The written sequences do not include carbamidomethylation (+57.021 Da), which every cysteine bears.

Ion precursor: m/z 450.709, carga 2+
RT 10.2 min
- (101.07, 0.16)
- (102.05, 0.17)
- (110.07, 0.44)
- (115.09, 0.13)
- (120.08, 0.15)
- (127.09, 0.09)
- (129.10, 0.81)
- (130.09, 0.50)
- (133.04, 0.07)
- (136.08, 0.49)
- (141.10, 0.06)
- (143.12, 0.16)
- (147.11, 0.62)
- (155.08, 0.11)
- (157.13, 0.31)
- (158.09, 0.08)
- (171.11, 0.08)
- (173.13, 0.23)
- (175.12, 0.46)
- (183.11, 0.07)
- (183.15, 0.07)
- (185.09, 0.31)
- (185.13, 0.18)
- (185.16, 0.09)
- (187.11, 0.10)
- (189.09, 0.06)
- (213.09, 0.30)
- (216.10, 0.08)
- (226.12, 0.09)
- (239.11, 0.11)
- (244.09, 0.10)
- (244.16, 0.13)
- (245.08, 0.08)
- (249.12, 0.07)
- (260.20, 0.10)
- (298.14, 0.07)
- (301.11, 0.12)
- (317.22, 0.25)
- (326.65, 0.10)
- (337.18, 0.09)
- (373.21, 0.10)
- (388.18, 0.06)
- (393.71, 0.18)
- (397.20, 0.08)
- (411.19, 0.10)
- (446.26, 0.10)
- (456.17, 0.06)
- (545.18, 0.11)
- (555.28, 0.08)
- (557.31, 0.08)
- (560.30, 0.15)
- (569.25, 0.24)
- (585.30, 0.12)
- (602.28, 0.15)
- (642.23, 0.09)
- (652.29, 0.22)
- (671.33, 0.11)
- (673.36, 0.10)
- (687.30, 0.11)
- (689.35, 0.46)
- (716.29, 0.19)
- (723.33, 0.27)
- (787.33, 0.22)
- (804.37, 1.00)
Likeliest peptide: LAM[Oxidation]GDSYK
Est. probability: 0.99
Modified residues: oxidation on M3
Molecular formula: C38H61N9O14S
Theoretical neutral mass: 899.4059 Da
Intensity explained: 34%
Bond coverage: 5 of 7
Protein: beta-N-acetylhexosaminidase (LOC116300351, A0A6P8IF06)
Position in protein: 467-474
Termini: one end was not made by the enzyme
Stretches of unproven order: G4-D5, S6-Y7
Annotated peaks:
- y1, 147.11
- y3, 397.20
- y5, 569.25
- y6, 716.29
- y7, 787.33
- b2, 185.13
- y1-H2O, 129.10
- y1-NH3, 130.09
- y6-CH4SO, 652.29
- y7-CH4SO, 723.33
- a2, 157.13
- immonium Y, 136.08

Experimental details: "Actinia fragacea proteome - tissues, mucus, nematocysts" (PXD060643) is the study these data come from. Material from Actinia fragacea was analysed. Enzyme used for proteolysis: trypsin. MS/MS on Q Exactive HF, fragmentation by HCD.